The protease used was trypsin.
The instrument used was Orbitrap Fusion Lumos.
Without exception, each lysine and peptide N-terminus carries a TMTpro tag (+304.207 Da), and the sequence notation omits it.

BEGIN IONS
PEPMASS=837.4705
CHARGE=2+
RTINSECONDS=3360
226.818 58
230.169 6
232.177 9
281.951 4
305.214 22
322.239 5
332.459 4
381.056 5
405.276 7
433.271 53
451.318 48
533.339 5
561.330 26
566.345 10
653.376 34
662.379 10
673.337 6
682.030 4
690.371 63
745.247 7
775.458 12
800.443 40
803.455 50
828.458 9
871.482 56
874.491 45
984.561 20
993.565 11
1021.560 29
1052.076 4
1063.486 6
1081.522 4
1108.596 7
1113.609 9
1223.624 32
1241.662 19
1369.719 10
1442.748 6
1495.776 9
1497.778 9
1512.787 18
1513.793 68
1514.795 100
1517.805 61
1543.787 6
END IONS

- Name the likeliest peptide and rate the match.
  QQEIAFSDK (secure)

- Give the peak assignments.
  305.214 (tag ion); 405.276 (a1+); 433.271 (b1+); 451.318 (y1+); 533.339 (a2+); 561.330 (b2+); 566.345 (y2+); 653.376 (y3+); 662.379 (a3+); 690.371 (b3+); 775.458 (a4+); 800.443 (y4+); 803.455 (b4+); 828.458 (precursor-H2O++); 871.482 (y5+); 874.491 (b5+); 984.561 (y6+); 993.565 (a6+); 1021.560 (b6+); 1108.596 (b7+); 1113.609 (y7+); 1223.624 (b8+); 1241.662 (y8+)

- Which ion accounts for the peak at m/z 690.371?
  The ion b3+ gives the peak at m/z 690.371; it corresponds to the first 3 residues (QQE), charge 1+.